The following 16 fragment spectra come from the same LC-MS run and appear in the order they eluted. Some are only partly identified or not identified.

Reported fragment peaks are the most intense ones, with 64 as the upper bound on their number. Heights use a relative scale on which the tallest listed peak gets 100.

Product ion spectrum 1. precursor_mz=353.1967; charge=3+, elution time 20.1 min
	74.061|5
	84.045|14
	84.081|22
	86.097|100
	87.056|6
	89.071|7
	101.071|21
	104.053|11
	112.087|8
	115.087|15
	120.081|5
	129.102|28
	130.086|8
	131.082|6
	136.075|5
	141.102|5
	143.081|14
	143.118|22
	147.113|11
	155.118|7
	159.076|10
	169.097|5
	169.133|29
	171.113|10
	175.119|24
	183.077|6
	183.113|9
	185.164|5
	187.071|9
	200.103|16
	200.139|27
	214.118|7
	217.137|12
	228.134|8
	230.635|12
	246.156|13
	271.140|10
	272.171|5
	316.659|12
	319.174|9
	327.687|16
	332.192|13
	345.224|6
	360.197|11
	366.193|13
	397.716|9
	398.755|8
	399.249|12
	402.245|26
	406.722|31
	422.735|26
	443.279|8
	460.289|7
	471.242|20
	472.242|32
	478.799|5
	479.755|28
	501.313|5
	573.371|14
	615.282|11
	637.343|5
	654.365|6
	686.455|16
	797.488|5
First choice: VNLVGDRER (0.95)
Explained intensity: 31% | Precursor neutral mass: 1056.568 Da | Order not shown by the fragments: G5-D6, R7-E8
Annotated peaks:
	74.061|5 unassigned
	84.045|14 imm(E-H2O)
	84.081|22 unassigned
	86.097|100 imm(L/I)
	87.056|6 imm(N)
	89.071|7 unassigned
	101.071|21 unassigned
	104.053|11 unassigned
	112.087|8 imm(R-NH3)
	115.087|15 unassigned
	120.081|5 unassigned
	129.102|28 unassigned
	130.086|8 unassigned
	131.082|6 unassigned
	136.075|5 unassigned
	141.102|5 unassigned
	143.081|14 unassigned
	143.118|22 unassigned
	147.113|11 unassigned
	155.118|7 unassigned
	159.076|10 unassigned
	169.097|5 unassigned
	169.133|29 unassigned
	171.113|10 unassigned
	175.119|24 y1
	183.077|6 unassigned
	183.113|9 unassigned
	185.164|5 unassigned
	187.071|9 unassigned
	200.103|16 unassigned
	200.139|27 unassigned
	214.118|7 b2
	217.137|12 unassigned
	228.134|8 unassigned
	230.635|12 y3++
	246.156|13 unassigned
	271.140|10 unassigned
	272.171|5 unassigned
	316.659|12 y5++
	319.174|9 unassigned
	327.687|16 unassigned
	332.192|13 unassigned
	345.224|6 unassigned
	360.197|11 unassigned
	366.193|13 y6++
	397.716|9 unassigned
	398.755|8 unassigned
	399.249|12 unassigned
	402.245|26 unassigned
	406.722|31 unassigned
	422.735|26 y7++
	443.279|8 unassigned
	460.289|7 unassigned
	471.242|20 y8-NH3++
	472.242|32 unassigned
	478.799|5 unassigned
	479.755|28 y8++
	501.313|5 unassigned
	573.371|14 unassigned
	615.282|11 y5-NH3
	637.343|5 unassigned
	654.365|6 unassigned
	686.455|16 unassigned
	797.488|5 unassigned
Apparently also in the isolation window: VAAQILKGQK [z=3] - y1 147.113, b2 171.113, y3 332.192, y4 460.289, y5 573.371, y6 686.455

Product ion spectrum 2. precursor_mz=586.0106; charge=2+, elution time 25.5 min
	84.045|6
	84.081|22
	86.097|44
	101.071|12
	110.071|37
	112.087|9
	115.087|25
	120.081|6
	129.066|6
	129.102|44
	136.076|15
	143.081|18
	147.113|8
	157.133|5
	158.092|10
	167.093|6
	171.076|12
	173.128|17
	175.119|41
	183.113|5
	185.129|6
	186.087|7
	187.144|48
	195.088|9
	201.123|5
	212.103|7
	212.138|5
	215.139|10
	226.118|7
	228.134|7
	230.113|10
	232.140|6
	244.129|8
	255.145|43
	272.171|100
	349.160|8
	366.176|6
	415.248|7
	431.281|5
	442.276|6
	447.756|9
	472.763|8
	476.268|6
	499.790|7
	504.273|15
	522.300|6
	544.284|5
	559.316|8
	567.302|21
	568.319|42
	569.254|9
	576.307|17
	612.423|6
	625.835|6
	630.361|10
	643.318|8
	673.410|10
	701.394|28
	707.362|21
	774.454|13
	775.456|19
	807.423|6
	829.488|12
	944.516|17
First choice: no peptide assigned
Precursor neutral mass: 1170.007 Da
Some peaks fit a peptide that may have been co-isolated: GAVDKANELVR [z=2] - b2 129.066, y1 175.119, b3 228.134, y5 630.361, y6 701.394, y7 829.488, y8 944.516

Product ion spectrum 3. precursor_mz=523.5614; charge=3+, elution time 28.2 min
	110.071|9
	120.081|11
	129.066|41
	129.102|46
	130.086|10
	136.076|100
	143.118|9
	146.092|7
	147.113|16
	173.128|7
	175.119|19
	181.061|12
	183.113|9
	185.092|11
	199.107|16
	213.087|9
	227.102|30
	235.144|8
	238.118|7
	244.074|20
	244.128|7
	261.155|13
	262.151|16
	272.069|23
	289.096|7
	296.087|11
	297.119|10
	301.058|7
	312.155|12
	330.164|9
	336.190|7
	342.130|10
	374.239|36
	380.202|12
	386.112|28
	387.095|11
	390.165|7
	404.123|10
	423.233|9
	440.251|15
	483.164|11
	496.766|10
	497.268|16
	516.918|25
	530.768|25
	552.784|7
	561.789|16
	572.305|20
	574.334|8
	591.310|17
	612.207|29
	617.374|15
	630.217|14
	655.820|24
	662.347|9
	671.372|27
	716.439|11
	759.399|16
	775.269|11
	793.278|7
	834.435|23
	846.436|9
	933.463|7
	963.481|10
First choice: no confident match
Precursor neutral mass: 1567.662 Da

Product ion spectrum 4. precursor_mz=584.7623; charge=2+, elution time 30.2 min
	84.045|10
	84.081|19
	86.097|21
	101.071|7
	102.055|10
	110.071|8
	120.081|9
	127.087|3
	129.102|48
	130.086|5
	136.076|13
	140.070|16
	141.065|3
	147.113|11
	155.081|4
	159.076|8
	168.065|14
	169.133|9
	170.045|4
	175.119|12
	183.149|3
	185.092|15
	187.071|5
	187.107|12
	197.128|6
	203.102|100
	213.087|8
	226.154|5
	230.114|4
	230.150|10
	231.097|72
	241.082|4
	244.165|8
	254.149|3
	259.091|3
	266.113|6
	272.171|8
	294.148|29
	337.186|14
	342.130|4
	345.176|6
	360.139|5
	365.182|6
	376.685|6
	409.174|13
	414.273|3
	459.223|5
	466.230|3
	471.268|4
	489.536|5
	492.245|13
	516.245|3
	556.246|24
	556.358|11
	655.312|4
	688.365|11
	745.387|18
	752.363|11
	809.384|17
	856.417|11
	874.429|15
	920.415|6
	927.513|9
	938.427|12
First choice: no confident match
Precursor neutral mass: 1167.510 Da

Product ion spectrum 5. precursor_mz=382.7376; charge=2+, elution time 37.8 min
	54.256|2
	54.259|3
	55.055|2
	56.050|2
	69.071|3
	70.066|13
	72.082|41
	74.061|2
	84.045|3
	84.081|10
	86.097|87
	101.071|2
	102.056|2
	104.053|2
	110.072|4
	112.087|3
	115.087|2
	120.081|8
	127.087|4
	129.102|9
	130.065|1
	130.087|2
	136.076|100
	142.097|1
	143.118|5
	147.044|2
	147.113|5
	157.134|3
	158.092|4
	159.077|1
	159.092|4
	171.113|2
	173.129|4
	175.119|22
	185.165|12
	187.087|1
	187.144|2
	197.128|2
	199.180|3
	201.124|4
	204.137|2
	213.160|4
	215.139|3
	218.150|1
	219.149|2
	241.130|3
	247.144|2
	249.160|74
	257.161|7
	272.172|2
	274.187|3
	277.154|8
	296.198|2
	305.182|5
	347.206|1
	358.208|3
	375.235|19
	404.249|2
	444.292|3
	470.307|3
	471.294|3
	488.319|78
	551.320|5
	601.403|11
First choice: no confident match
Precursor neutral mass: 763.461 Da

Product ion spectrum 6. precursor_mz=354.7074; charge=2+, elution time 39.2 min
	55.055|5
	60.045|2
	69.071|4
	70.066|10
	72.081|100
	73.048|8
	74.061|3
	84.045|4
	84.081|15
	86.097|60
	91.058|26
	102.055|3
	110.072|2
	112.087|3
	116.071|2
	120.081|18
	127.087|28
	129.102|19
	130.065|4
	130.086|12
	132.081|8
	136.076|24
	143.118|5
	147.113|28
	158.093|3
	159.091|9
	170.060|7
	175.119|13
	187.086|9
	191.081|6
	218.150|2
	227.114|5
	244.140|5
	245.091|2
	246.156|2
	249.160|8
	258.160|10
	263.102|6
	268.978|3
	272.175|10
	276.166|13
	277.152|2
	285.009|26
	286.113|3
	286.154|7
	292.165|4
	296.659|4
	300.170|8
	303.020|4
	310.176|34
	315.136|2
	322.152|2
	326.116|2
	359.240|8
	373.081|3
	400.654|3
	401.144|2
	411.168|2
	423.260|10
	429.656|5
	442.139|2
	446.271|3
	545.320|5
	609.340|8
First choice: unassigned
Precursor neutral mass: 707.400 Da

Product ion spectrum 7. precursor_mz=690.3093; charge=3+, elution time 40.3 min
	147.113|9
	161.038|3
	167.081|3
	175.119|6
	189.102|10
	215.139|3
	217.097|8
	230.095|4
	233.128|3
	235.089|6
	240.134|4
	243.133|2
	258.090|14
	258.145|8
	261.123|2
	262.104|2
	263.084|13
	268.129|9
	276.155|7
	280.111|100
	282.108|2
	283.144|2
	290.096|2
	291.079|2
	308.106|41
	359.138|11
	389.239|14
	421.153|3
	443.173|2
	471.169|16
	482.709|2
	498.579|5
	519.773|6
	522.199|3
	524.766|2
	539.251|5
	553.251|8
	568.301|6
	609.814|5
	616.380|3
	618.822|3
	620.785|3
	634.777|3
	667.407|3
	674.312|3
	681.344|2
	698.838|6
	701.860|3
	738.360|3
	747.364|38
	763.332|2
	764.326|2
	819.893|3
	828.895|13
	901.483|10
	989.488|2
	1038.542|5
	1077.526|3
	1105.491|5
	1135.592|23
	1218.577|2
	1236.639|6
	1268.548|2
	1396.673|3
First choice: unassigned
Precursor neutral mass: 2067.906 Da

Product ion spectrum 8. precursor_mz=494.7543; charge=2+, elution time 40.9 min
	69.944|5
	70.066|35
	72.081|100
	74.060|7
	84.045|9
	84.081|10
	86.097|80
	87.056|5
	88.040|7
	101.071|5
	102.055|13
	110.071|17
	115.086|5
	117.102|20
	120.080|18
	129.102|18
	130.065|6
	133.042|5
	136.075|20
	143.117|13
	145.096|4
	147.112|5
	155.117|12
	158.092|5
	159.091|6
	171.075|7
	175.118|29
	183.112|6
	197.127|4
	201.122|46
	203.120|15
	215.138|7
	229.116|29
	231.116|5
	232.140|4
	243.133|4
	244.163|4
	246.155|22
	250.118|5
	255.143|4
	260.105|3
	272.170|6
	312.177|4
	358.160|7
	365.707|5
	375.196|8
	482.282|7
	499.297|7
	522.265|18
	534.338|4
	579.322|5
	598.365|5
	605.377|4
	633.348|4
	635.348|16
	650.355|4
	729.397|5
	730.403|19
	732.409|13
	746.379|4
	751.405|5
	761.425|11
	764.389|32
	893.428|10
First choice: none found
Precursor neutral mass: 987.494 Da

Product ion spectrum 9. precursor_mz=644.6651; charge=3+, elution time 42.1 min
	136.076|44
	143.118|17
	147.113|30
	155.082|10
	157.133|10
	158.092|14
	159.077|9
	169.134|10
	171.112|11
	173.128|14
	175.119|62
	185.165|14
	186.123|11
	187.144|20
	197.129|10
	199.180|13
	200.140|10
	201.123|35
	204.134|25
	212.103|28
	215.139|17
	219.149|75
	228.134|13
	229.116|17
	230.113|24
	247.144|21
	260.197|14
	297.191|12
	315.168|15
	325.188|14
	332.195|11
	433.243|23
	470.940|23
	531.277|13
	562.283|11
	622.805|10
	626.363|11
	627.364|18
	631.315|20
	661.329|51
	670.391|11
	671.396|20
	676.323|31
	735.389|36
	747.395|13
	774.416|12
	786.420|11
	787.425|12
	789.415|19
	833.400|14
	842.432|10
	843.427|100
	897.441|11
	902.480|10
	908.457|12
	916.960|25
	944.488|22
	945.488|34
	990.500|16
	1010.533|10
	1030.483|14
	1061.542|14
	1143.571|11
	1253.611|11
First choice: no reliable match
Precursor neutral mass: 1930.973 Da

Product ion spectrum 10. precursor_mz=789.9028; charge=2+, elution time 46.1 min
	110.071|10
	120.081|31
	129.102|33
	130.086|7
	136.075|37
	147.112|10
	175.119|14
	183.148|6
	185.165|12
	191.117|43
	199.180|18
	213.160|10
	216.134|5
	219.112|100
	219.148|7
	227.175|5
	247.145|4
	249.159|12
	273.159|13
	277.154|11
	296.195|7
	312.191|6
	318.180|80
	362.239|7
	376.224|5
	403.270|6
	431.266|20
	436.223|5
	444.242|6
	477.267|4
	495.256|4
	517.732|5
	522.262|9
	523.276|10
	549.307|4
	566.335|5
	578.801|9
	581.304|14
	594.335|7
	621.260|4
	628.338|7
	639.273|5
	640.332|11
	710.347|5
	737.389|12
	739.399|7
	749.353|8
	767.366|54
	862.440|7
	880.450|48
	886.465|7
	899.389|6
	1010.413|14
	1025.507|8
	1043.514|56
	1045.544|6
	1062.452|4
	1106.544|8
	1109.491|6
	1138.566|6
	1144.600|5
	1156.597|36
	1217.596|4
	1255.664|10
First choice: unidentified
Precursor neutral mass: 1577.791 Da
Some peaks fit a peptide that may have been co-isolated: IIGDHTDM(ox)YAQGYFVYDSKK [z=3] - y1 147.112, b2 227.175, y3 362.239, y4 477.267, y5 640.332, y6 739.399, y7 886.465, b8 899.389, b9 1062.452

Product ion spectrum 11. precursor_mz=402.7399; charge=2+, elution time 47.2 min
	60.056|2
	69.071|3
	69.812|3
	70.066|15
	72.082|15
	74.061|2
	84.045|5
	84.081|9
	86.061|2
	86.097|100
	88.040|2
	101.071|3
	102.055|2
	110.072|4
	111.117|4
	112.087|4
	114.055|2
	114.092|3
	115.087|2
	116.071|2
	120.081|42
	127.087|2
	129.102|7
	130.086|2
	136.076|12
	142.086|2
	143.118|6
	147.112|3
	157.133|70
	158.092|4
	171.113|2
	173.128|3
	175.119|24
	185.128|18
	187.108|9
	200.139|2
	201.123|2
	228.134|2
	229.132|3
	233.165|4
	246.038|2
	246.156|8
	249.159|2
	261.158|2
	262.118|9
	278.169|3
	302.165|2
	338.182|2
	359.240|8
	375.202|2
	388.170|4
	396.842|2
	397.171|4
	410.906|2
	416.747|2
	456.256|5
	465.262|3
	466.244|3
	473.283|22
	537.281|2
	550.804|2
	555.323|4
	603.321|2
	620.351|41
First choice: ALFNIAR (0.90)
Explained intensity: 69% | Precursor neutral mass: 803.465 Da | Order not shown by the fragments: A1-L2
Annotated peaks:
	60.056|2 unassigned
	69.071|3 unassigned
	69.812|3 unassigned
	70.066|15 unassigned
	72.082|15 unassigned
	74.061|2 unassigned
	84.045|5 unassigned
	84.081|9 unassigned
	86.061|2 unassigned
	86.097|100 imm(L/I)
	88.040|2 unassigned
	101.071|3 unassigned
	102.055|2 unassigned
	110.072|4 unassigned
	111.117|4 unassigned
	112.087|4 imm(R-NH3)
	114.055|2 unassigned
	114.092|3 unassigned
	115.087|2 unassigned
	116.071|2 unassigned
	120.081|42 imm(F)
	127.087|2 unassigned
	129.102|7 unassigned
	130.086|2 unassigned
	136.076|12 unassigned
	142.086|2 unassigned
	143.118|6 unassigned
	147.112|3 unassigned
	157.133|70 a2
	158.092|4 y1-NH3
	171.113|2 unassigned
	173.128|3 unassigned
	175.119|24 y1
	185.128|18 b2
	187.108|9 unassigned
	200.139|2 internal NI-CO
	201.123|2 unassigned
	228.134|2 internal NI
	229.132|3 y2-NH3
	233.165|4 internal LF-CO
	246.038|2 unassigned
	246.156|8 y2
	249.159|2 unassigned
	261.158|2 internal LF
	262.118|9 internal FN
	278.169|3 unassigned
	302.165|2 y5-NH3++
	338.182|2 unassigned
	359.240|8 y3
	375.202|2 internal LFN
	388.170|4 unassigned
	396.842|2 unassigned
	397.171|4 unassigned
	410.906|2 unassigned
	416.747|2 unassigned
	456.256|5 y4-NH3
	465.262|3 unassigned
	466.244|3 unassigned
	473.283|22 y4
	537.281|2 unassigned
	550.804|2 unassigned
	555.323|4 unassigned
	603.321|2 y5-NH3
	620.351|41 y5

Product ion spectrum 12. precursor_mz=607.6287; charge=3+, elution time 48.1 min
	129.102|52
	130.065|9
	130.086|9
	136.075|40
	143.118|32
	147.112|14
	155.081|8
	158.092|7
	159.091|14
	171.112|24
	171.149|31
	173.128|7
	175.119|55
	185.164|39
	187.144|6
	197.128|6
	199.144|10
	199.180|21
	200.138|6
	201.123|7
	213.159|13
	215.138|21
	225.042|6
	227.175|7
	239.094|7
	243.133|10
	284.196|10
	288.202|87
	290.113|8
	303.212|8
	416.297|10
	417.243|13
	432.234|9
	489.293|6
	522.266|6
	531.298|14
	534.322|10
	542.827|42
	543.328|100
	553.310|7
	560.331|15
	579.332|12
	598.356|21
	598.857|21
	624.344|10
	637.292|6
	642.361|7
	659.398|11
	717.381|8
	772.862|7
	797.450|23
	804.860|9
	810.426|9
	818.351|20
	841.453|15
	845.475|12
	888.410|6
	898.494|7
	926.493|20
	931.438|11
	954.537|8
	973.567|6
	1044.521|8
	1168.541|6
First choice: not identified
Precursor neutral mass: 1819.864 Da

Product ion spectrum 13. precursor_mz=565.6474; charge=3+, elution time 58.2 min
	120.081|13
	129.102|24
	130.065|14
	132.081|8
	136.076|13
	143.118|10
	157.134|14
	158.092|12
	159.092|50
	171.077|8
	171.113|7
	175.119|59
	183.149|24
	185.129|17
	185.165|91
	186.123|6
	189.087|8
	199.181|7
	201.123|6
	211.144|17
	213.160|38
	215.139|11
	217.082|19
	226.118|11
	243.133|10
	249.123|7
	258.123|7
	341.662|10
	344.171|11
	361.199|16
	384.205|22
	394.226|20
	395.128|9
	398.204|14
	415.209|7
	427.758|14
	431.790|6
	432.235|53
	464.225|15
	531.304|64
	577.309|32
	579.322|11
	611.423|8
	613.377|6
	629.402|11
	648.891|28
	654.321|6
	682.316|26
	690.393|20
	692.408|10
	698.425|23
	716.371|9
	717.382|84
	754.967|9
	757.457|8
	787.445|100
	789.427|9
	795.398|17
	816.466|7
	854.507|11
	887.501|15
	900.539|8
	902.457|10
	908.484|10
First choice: unidentified
Precursor neutral mass: 1693.920 Da

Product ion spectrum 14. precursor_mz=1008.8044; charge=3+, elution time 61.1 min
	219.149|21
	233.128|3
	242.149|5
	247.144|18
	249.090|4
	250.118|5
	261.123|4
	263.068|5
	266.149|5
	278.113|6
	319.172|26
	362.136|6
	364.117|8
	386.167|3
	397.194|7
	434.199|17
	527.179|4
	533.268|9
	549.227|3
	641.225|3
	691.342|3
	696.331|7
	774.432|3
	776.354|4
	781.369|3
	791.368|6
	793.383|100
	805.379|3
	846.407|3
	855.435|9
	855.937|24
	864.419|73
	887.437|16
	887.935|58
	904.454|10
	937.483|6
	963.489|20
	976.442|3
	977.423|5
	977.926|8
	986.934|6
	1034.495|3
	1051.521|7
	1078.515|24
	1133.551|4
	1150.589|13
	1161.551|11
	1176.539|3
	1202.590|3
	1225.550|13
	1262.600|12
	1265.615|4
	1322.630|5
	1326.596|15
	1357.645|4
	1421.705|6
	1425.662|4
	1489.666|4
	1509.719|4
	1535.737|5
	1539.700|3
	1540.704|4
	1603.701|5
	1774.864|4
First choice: unassigned
Precursor neutral mass: 3023.391 Da

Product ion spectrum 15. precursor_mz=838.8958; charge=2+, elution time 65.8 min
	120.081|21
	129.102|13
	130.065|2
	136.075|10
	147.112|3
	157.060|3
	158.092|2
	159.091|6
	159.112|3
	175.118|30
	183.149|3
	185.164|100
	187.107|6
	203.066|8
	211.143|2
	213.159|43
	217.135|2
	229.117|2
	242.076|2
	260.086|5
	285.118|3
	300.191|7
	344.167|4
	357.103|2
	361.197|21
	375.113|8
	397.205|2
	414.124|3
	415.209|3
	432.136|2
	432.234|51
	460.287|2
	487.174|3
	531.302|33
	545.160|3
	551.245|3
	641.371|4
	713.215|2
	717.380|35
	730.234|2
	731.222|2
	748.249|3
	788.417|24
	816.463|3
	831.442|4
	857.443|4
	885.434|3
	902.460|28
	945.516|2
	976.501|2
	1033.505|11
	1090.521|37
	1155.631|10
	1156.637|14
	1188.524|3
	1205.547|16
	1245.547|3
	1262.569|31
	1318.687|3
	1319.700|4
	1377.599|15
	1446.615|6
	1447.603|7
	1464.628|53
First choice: not identified
Precursor neutral mass: 1675.777 Da

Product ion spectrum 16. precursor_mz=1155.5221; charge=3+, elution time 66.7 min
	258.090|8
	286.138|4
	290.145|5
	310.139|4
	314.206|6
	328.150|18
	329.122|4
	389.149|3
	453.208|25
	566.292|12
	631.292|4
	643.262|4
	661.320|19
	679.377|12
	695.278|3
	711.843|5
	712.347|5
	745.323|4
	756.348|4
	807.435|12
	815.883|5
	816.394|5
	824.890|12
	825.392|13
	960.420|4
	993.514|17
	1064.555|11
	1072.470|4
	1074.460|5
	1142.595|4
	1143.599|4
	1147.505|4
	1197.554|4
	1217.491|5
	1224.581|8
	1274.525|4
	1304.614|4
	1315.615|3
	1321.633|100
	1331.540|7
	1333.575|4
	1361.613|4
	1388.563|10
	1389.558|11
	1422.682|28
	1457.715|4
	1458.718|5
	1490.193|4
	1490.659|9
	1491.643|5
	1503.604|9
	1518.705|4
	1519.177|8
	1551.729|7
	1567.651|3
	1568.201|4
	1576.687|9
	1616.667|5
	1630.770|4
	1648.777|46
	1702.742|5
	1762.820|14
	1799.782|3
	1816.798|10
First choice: no reliable match
Precursor neutral mass: 3463.544 Da

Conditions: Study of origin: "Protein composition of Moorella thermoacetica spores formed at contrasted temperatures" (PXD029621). Species sampled: Moorella thermoacetica ATCC 39073. The study asks how sporulation temperature affects the structure and protein composition of Moorella thermoacetica spores. Spores were produced at the optimal (55 °C) or low-limit (45 °C) temperature, and total spore protein extracts were compared by label-free shotgun proteomics on three biological replicates per temperature. Digestion of the proteins employed trypsin. The measurements used Exactive Plus as the mass spectrometer and HCD for fragmentation.